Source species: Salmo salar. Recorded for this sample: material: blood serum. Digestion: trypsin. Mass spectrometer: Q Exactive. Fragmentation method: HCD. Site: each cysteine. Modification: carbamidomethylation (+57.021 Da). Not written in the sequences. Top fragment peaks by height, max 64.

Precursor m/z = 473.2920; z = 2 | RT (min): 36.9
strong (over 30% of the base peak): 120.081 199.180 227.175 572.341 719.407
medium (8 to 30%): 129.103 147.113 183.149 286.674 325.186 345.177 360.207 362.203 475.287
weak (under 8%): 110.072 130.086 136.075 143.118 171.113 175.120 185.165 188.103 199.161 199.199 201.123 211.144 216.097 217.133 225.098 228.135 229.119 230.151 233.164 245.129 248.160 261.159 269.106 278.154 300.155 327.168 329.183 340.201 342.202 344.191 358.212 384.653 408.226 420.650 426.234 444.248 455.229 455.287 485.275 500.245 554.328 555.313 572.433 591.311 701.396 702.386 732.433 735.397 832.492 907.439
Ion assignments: 147.113: y(1), 248.160: y(2), 362.203: y(3), 475.287: y(4), 572.341: y(5), 286.674: y(5)(2+), 719.407: y(6), 360.207: y(6)(2+), 832.492: y(7), 227.175: b(2), 129.103: y(1)-H2O, 130.086: y(1)-NH3, 230.151: y(2)-H2O, 344.191: y(3)-H2O, 345.177: y(3)-NH3, 554.328: y(5)-H2O, 555.313: y(5)-NH3, 701.396: y(6)-H2O, 702.386: y(6)-NH3, 199.180: a(2), 183.149: int. PI-CO, 188.103: int. NT-CO, 211.144: int. PI, 216.097: int. NT, 217.133: int. FP-CO, 228.135: int. IN, 233.164: int. LF-CO, 245.129: int. FP, 261.159: int. LF, 325.186: int. PIN, 329.183: int. INT, 358.212: int. LFP, 426.234: int. PINT, 120.081: imm F
Assignment: LLFPINTK (confidence 99%)
Mass error: -0.1 ppm | Cleavages seen: 7 of 7 | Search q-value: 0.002 | Residues whose order the peaks leave open: none